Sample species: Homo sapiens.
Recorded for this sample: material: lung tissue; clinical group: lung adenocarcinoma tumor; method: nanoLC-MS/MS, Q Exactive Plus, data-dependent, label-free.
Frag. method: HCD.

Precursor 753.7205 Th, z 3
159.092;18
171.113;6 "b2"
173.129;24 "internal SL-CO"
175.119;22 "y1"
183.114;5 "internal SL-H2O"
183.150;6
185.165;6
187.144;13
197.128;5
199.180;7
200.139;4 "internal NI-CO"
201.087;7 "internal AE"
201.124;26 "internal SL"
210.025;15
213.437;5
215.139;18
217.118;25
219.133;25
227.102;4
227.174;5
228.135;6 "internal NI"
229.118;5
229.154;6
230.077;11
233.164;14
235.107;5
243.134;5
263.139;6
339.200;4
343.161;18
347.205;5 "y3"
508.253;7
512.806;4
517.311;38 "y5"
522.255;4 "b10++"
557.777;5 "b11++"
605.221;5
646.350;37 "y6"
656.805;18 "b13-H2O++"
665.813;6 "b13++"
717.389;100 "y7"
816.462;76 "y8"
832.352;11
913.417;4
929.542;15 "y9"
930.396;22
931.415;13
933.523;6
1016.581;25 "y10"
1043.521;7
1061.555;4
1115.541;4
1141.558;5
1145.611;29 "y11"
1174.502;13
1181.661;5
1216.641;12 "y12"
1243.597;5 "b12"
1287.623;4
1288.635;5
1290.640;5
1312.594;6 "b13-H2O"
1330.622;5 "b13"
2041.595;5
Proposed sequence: LGKDTN[+0.9840]GENIAESLVAEGLATR, probability 85%; alternatively LGKDTNGEN[+0.9840]IAESLVAEGLATR, probability 10%
Localization is not certain.
PTMs: deamidation on N6 | Chemical formula: C94H159N27O37 | Calculated monoisotopic mass: 2258.1390 Da | From protein: Staphylococcal nuclease domain-containing protein 1 (SND1, Q7KZF4) | Location: 114-135 | Organism: Homo sapiens | Observed mass: 2258.140 Da | Order taken from the database: L1-G2, K3-I10, G18-L19, A20-T21